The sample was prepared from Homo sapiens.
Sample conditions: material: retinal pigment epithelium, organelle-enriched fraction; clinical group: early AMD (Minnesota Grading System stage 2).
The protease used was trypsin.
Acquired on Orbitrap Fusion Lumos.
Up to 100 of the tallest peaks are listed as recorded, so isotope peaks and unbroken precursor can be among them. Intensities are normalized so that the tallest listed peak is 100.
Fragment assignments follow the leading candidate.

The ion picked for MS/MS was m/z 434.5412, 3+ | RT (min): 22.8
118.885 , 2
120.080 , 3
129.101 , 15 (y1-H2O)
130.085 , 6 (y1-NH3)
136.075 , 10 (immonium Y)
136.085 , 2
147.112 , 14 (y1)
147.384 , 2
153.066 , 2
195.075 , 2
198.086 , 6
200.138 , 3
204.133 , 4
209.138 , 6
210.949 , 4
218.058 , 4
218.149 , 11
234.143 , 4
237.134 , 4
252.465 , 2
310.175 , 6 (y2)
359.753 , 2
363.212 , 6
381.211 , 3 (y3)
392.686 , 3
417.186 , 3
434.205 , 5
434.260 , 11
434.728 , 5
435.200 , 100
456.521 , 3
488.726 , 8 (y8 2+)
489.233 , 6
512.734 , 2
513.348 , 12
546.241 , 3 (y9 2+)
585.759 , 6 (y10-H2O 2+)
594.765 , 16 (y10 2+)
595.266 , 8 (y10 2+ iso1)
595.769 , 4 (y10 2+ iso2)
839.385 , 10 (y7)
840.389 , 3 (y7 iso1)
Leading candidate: LPDHSENQAYK
Confidence in the match: 99%
Mods: none; Elemental formula: C56H84N16O20; Calculated mass: 1300.6048 Da; Matched intensity: 33%; Bond coverage: 7 of 10; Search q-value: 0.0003; From protein: Interphotoreceptor matrix proteoglycan 1 (IMPG1, Q17R60); Taxon: Homo sapiens